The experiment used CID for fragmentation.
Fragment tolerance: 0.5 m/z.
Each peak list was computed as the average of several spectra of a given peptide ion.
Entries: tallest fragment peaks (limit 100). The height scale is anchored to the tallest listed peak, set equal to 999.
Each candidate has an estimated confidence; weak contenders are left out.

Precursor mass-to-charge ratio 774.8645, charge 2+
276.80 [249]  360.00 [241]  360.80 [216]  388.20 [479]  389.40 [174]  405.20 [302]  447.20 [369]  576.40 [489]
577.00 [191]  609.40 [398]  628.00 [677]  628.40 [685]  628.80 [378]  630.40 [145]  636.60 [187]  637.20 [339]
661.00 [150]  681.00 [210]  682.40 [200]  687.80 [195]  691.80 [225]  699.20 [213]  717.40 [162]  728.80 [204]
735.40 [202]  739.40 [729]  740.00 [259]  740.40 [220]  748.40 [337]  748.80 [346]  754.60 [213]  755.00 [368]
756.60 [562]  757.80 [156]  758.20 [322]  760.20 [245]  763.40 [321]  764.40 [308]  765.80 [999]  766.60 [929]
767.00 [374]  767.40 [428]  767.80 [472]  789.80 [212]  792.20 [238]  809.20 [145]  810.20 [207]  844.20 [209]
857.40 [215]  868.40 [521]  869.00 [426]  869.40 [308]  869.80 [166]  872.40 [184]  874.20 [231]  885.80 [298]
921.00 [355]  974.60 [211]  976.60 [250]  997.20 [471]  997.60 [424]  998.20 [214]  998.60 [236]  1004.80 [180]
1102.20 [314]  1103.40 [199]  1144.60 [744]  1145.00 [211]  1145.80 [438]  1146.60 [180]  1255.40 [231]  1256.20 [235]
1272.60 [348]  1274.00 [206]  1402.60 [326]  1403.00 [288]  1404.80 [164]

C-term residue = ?
Lysine [K].

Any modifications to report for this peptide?
No, none.

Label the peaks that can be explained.
447.20 -> y4, 576.40 -> y5, 739.40 -> y6, 868.40 -> y7, 997.20 -> y8, 1144.60 -> y9, 1272.60 -> y10, 637.20 -> y10(2+), 405.20 -> b3, 810.20 -> b6, 1402.60 -> b11, 388.20 -> b3-NH3, 765.80 -> precursor-H2O(2+), 389.40 -> b3-NH3 M+1

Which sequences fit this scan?
  YLQFEEYESNVK	confident